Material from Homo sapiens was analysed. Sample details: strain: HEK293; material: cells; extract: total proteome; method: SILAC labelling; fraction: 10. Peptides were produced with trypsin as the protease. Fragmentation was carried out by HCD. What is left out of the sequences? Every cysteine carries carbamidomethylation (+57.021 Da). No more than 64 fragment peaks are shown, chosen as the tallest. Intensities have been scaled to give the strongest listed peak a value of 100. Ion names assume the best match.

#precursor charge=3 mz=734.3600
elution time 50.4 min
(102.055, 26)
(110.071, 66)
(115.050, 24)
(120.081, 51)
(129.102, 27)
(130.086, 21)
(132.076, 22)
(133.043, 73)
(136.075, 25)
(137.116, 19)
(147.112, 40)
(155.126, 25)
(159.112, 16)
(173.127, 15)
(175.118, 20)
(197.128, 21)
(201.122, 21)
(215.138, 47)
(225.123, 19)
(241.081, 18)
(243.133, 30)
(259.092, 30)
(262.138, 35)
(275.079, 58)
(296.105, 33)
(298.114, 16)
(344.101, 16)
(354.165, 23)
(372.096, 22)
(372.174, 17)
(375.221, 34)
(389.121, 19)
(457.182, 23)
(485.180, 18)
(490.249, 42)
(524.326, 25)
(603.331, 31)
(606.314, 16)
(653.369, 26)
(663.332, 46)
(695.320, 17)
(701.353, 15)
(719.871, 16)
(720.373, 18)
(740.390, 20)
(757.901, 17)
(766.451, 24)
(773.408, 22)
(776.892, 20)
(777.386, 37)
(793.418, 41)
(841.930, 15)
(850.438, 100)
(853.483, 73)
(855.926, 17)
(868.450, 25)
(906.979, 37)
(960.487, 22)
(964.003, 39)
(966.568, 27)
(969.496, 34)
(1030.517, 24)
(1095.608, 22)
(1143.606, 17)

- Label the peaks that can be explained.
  [(147.112, "y1"), (262.138, "y2"), (375.221, "y3"), (490.249, "y4"), (603.331, "y5"), (740.390, "y6"), (868.450, "y8"), (969.496, "y9"), (701.353, "y12++"), (757.901, "y13++"), (793.418, "y14++"), (850.438, "y15++"), (906.979, "y16++"), (964.003, "y17++"), (115.050, "b2"), (275.079, "b3"), (389.121, "b4"), (129.102, "y1-H2O"), (130.086, "y1-NH3"), (841.930, "y15-NH3++"), (372.096, "b4-NH3"), (485.180, "b5-NH3"), (102.055, "imm E"), (110.071, "imm H"), (120.081, "imm F"), (133.043, "imm C(cam)")]

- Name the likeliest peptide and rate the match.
  1) GGCNINAIREFTGAHIDIDK | 99%

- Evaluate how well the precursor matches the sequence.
  Calculated m/z 734.3638 implies an error of -5.1 ppm.

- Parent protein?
  Ankyrin repeat domain-containing protein 17 (ANKRD17, O75179), residues 1744 to 1763.

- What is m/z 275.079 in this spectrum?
  Ion b3 is the peak at m/z 275.079: the first 3 residues (GGC), charge 1+.